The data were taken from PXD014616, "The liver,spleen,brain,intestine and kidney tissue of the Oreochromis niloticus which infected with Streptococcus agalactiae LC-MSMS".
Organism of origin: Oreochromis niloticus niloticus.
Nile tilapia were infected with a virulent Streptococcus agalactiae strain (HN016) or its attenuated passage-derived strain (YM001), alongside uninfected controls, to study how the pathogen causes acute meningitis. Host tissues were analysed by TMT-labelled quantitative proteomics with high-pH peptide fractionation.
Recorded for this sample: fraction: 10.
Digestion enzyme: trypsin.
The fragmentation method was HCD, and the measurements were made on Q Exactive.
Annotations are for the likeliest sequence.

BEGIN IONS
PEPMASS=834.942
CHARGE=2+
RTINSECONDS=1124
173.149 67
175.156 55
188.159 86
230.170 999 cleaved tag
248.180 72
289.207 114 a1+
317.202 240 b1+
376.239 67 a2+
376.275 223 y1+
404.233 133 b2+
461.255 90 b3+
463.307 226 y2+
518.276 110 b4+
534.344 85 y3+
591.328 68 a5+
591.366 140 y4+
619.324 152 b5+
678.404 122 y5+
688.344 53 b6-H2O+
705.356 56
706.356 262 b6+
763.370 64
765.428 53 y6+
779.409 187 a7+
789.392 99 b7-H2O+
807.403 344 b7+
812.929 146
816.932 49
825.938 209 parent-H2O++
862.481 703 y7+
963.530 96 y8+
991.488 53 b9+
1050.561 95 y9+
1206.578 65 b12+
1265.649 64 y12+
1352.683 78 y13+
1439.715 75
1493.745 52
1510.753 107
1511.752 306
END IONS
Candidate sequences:
  [TMT6plex]-SSGGTSTPSSGASK[TMT6plex]: high
PTMs: a TMT 6/10/11-plex tag on the N-terminus and a TMT 6/10/11-plex tag on K14; Calculated mass: 1667.8732 Da; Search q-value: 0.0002; Protein: Chromobox homolog 5 (HP1 alpha homolog, Drosophila) (CBX5, I3K2S6); Protein positions: 71-84; Species: Oreochromis niloticus; Observed mass: 1667.869 Da; Residues whose order the peaks leave open: none